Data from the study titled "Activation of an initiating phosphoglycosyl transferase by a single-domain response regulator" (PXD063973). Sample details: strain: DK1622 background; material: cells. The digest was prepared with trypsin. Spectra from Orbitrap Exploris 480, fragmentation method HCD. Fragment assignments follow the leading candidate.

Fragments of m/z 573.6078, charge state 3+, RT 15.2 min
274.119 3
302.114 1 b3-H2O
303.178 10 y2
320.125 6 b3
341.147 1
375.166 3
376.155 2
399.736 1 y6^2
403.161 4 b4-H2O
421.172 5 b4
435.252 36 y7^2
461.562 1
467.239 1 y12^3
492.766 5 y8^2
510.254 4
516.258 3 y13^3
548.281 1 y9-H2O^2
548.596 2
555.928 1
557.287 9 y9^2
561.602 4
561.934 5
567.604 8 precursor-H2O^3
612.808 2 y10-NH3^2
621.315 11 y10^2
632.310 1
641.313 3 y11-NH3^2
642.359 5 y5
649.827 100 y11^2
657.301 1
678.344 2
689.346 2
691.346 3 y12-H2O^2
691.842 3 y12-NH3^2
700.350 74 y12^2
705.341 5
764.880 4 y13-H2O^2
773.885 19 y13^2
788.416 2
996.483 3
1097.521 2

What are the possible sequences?
GDFTGQEDARPLEQR
Confidence: confident
Not ruled out: n/a